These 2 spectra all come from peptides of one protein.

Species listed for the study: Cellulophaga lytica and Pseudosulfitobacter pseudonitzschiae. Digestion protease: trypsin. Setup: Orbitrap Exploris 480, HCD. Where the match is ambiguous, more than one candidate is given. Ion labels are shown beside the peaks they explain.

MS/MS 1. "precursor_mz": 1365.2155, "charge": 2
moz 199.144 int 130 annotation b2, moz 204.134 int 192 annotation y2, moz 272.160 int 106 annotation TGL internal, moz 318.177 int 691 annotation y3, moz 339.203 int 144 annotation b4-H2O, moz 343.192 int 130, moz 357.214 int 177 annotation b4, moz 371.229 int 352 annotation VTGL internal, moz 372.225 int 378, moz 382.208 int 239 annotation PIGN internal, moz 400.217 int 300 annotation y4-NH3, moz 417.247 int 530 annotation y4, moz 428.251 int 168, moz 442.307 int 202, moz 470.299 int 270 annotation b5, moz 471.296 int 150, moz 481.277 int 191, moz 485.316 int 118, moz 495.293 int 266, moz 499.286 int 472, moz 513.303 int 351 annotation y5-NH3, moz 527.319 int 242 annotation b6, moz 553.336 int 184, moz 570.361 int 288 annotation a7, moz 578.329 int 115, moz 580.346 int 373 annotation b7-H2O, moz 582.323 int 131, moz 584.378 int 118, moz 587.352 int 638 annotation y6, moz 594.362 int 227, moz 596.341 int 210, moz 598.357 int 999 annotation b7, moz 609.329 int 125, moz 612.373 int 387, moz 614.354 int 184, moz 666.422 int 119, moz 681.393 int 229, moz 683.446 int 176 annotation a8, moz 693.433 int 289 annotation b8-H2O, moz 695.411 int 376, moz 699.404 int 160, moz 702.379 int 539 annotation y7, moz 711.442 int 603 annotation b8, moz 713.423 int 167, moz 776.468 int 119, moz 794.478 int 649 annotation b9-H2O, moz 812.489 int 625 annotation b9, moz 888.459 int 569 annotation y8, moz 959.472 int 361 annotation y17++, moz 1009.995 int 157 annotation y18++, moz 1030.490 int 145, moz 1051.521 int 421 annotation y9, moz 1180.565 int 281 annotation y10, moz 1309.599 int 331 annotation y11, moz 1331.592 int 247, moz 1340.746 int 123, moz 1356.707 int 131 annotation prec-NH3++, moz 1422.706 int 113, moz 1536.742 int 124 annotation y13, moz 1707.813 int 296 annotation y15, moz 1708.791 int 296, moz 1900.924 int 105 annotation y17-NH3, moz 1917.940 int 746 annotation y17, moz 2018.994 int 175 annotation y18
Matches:
1) VVTGLGALTPIGNNIEEYWDGLVNGK (99%)

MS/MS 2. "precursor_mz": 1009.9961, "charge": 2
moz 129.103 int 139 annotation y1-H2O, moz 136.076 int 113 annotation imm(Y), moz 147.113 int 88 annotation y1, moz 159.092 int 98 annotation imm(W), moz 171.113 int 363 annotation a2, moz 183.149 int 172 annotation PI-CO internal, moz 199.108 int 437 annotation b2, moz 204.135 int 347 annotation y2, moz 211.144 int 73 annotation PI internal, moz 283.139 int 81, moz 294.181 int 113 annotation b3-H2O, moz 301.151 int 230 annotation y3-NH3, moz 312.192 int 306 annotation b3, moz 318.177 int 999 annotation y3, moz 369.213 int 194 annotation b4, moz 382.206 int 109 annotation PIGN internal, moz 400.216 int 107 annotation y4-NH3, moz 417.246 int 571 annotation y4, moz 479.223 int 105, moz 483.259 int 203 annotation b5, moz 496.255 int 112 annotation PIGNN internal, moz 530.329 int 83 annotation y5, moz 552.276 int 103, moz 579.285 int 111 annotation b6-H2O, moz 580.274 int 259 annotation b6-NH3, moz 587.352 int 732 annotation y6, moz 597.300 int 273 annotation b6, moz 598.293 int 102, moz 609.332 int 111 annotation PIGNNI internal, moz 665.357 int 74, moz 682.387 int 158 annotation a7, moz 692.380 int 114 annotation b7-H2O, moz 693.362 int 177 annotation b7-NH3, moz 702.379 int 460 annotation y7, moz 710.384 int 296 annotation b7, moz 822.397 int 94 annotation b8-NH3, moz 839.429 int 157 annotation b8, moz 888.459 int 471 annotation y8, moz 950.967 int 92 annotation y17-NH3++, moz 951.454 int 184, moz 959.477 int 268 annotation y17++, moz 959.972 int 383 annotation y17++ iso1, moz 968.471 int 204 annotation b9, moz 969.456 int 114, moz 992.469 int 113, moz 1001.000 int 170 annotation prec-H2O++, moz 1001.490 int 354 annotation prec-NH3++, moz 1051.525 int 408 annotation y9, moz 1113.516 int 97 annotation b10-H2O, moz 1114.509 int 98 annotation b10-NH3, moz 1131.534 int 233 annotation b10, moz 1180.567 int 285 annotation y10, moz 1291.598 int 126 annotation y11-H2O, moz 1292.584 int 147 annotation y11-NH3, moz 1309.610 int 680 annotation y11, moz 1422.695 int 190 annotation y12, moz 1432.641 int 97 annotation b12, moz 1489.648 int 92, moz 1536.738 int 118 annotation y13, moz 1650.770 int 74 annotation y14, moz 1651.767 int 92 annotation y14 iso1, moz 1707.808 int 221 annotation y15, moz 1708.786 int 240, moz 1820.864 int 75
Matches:
1) TPIGNNIEEYWDGLVNGK (99%)

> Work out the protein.
3-oxoacyl-[acyl-carrier-protein] synthase 2 (Celly_1253, F0RGQ2, Cellulophaga lytica).

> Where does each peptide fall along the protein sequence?
VVTGLGALTPIGNNIEEYWDGLVNGK (7-32), TPIGNNIEEYWDGLVNGK (15-32).

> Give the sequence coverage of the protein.
Coverage: 26 of 416 residues, 6%.